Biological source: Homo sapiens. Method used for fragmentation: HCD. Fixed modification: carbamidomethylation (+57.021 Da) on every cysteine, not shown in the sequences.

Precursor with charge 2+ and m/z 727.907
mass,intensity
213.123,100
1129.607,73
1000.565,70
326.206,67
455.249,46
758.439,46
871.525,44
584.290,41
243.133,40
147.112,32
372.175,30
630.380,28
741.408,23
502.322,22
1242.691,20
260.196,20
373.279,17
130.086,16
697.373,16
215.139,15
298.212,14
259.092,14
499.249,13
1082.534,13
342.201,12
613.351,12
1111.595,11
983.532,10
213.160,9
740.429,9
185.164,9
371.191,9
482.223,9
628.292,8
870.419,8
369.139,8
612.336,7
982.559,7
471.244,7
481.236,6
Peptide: (ac)-AVLEEIQQELIK (confidence 99%)
Modified residues: acetylation on the N-terminus; Backbone bonds with an ion: 10 of 11; Measured neutral mass: 1453.799 Da
Annotation: 213.123 (b2) | 1129.607 (y9) | 1000.565 (y8) | 326.206 (b3) | 455.249 (b4) | 758.439 (y6) | 871.525 (y7) | 584.290 (b5) | 243.133 (int(LE)) | 147.112 (y1) | 372.175 (int(LEE)) | 630.380 (y5) | 741.408 (y6-NH3) | 502.322 (y4) | 1242.691 (y10) | 260.196 (y2) | 373.279 (y3) | 130.086 (y1-NH3) | 697.373 (b6) | 215.139 (int(LE-CO)) | 298.212 (a3) | 259.092 (int(EE)) | 499.249 (int(EIQQ)) | 1082.534 (b9) | 342.201 (int(VLE)) | 613.351 (y5-NH3) | 1111.595 (y9-H2O) | 983.532 (y8-NH3) | 213.160 (int(VL)) | 740.429 (y6-H2O) | 185.164 (int(VL-CO)) | 371.191 (int(EIQ)) | 982.559 (y8-H2O) | 471.244 (int(VLEE))